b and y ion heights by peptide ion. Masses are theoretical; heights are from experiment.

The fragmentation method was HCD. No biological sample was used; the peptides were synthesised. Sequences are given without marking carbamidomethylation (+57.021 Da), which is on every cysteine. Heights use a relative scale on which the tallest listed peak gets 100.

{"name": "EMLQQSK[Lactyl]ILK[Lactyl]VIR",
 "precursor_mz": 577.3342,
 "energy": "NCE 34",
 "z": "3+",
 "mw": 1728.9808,
 "mz": [175.119,194.139,261.090,288.203,294.197,350.739,374.174,387.271,407.281,502.233,507.340,587.388,630.292,700.472,717.324,813.556,917.440,1013.672,1030.524,1100.704,1143.608,1228.762],
 "int": [21,1,11,21,4,8,3,32,1,5,1,65,6,100,4,63,4,10,2,9,1,4],
 "ion": ["y1","y3^2+","b2","y2","y4^2+","y5^2+","b3","y3","y6^2+","b4","y7^2+","y4","b5","y5","b6","y6","b7","y7","b8","y8","b9","y9"]}

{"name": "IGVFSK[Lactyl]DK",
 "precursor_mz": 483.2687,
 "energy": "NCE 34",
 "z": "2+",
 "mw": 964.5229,
 "mz": [147.113,171.113,262.140,270.181,462.256,549.288,696.356,795.425,852.446],
 "int": [87,48,27,13,53,66,94,37,100],
 "ion": ["y1","b2","y2","b3","y3","y4","y5","y6","y7"]}

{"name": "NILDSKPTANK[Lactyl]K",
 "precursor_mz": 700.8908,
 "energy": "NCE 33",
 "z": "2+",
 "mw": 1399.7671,
 "mz": [147.113,228.134,341.218,347.229,365.708,429.756,456.245,461.272,473.272,530.785,532.309,543.277,587.327,633.357,643.869,730.409,858.504,945.536,1054.553,1060.563,1173.647],
 "int": [10,66,13,14,3,2,5,9,7,8,8,4,22,3,4,100,12,27,4,47,56],
 "ion": ["y1","b2","b3","y2","y6^2+","y7^2+","b4","y3","y8^2+","y9^2+","y4","b5","y10^2+","y5","y11^2+","y6","y7","y8","b10","y9","y10"]}

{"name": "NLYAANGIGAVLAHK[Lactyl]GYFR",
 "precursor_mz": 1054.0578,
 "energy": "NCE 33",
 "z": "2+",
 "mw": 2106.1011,
 "mz": [175.119,228.134,391.198,462.235,542.272,742.388,879.447,950.484,1063.568,1162.637,1233.674,1290.695,1403.779,1460.801,1574.844,1645.881,1716.918,1879.981],
 "int": [27,36,48,20,19,15,18,36,45,24,21,100,10,33,22,27,14,12],
 "ion": ["y1","b2","b3","b4","y4","y5","y6","y7","y8","y9","y10","y11","y12","y13","y14","y15","y16","y17"]}

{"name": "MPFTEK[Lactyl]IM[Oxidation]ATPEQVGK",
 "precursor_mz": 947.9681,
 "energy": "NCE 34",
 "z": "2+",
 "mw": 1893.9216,
 "mz": [147.113,204.134,229.101,303.203,376.169,431.261,477.217,533.751,560.304,606.259,657.357,758.404,806.375,829.441,919.459,976.477,1066.495,1089.561,1238.580,1289.677,1418.720,1519.767,1666.836],
 "int": [12,42,10,29,45,15,12,4,4,14,100,23,26,21,16,25,4,19,9,11,6,8,3],
 "ion": ["y1","y2","b2","y3","b3","y4","b4","b8^2+","y5","b5","y6","y7","b6","y8","b7","y9","b8","y10","b10","y11","y12","y13","y14"]}

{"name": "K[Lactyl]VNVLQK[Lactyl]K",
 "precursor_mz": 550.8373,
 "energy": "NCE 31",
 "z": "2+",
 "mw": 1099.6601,
 "mz": [147.113,300.192,347.229,414.235,475.287,513.303,588.372,626.387,687.440,754.446,801.483,900.551],
 "int": [100,58,43,39,15,18,38,8,22,11,77,14],
 "ion": ["y1","b2","y2","b3","y3","b4","y4","b5","y5","b6","y6","y7"]}

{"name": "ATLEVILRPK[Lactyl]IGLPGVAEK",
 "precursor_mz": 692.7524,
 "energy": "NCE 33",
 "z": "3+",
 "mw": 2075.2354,
 "mz": [147.113,173.092,276.155,286.176,300.671,347.193,415.219,446.261,503.282,514.287,590.850,600.335,627.371,668.901,713.419,725.443,770.441,781.985,831.519,883.525,896.041,896.556,952.583,1003.106,1180.694,1306.809],
 "int": [23,23,16,6,4,31,20,4,2,7,8,73,2,28,9,39,13,77,100,6,72,88,32,2,20,3],
 "ion": ["y1","b2","y2","b3","y6^2+","y3","b4","y4","y5","b5","y11^2+","y6","b6","y12^2+","y7","y13^2+","y8","y14^2+","y15^2+","y9","y16^2+","b8","y17^2+","y18^2+","y11","b11"]}

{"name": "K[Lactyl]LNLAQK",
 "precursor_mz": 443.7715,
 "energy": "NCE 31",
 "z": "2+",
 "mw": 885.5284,
 "mz": [147.113,271.171,275.171,287.171,314.207,346.208,370.719,428.250,459.293,541.334,573.336,612.372,686.420,740.430],
 "int": [100,2,11,1,16,27,1,10,7,6,57,6,26,1],
 "ion": ["y1","b4^2+","y2","y5^2+","b2","y3","b6^2+","b3","y4","b4","y5","b5","y6","b6"]}

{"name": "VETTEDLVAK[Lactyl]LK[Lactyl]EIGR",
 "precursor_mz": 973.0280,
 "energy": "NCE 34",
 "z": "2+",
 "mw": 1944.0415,
 "mz": [175.119,229.118,232.140,330.166,345.224,431.214,474.267,560.256,674.383,675.283,787.467,788.367,887.436,958.473,987.583,1058.620,1157.689,1270.773,1385.800,1514.842,1615.890,1716.938],
 "int": [8,24,20,8,14,2,18,4,25,6,33,6,2,2,37,100,54,22,32,15,9,7],
 "ion": ["y1","b2","y2","b3","y3","b4","y4","b5","y5","b6","y6","b7","b8","b9","y7","y8","y9","y10","y11","y12","y13","y14"]}

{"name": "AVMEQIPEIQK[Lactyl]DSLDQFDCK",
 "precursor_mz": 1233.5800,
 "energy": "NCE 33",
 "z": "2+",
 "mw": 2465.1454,
 "mz": [147.113,171.113,302.153,431.196,559.254,672.339,898.434],
 "int": [25,64,88,88,100,29,23],
 "ion": ["y1","b2","b3","b4","b5","b6","b8"]}

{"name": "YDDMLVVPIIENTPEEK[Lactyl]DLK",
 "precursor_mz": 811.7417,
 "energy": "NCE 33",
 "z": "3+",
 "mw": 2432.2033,
 "mz": [147.113,260.197,279.098,375.224,394.124,465.743,575.340,638.249,704.383,737.317,799.420,836.386,930.478,1031.526,1145.568,1274.611,1387.695,1597.832],
 "int": [26,18,9,7,48,13,16,19,13,18,17,12,100,14,18,14,16,8],
 "ion": ["y1","y2","b2","y3","b3","y7^2+","y4","b5","y5","b6","y13^2+","b7","y7","y8","y9","y10","y11","y13"]}

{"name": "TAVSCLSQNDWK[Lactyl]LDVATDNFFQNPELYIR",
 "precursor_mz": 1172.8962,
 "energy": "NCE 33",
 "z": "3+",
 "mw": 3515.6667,
 "mz": [173.092,175.119,288.203,359.193,451.266,564.350,790.446,904.489,1032.547,1179.616,1326.684,1440.727,1656.802],
 "int": [24,100,52,11,42,23,92,56,60,59,28,21,23],
 "ion": ["b2","y1","y2","b4","y3","y4","y6","y7","y8","y9","y10","y11","y13"]}

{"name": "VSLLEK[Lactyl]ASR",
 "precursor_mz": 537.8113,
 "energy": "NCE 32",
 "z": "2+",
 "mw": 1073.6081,
 "mz": [175.119,187.108,262.151,267.156,300.192,331.677,333.188,388.219,413.276,444.761,488.277,533.304,542.318,662.347,742.435,775.431,888.515,975.547],
 "int": [25,29,16,1,19,2,19,9,1,15,1,42,2,100,1,88,41,42],
 "ion": ["y1","b2","y2","y4^2+","b3","y5^2+","y3","y6^2+","b4","y7^2+","y8^2+","y4","b5","y5","b6","y6","y7","y8"]}